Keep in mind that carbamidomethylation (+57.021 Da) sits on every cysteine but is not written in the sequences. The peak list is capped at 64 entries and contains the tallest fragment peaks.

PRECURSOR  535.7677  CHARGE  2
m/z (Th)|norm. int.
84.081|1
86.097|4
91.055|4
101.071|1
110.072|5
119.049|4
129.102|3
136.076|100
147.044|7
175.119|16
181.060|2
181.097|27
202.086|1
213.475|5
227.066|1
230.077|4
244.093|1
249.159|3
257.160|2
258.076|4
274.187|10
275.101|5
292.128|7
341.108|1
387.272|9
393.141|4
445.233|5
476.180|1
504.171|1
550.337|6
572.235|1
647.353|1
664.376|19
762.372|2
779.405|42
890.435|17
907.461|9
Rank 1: YQDNYIVR
Est. probability: 99%
Modifications: none | Molecular formula: C48H71N13O15 | Calculated monoisotopic mass: 1069.5193 Da | Mass error: +1.5 ppm | Backbone bonds with an ion: 7 of 7 | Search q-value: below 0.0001 | Organism: Dreissena polymorpha
Ion assignments:
- immonium L/I, 86.097
- immonium Q, 101.071
- immonium Y, 136.076
- y1, 175.119
- int. DN, 230.077
- int. QD, 244.093
- y2-NH3, 257.160
- y2, 274.187
- b2-NH3, 275.101
- b2, 292.128
- y3, 387.272
- int. DNY, 393.141
- y7-H2O^2, 445.233
- b4-NH3, 504.171
- y4, 550.337
- y5-NH3, 647.353
- y5, 664.376
- y6-NH3, 762.372
- y6, 779.405
- y7-NH3, 890.435
- y7, 907.461

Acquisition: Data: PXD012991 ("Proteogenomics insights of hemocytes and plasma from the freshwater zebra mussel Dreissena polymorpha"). Organism: Dreissena polymorpha. The digesting enzyme was trypsin. The mass spectrometer was Q Exactive.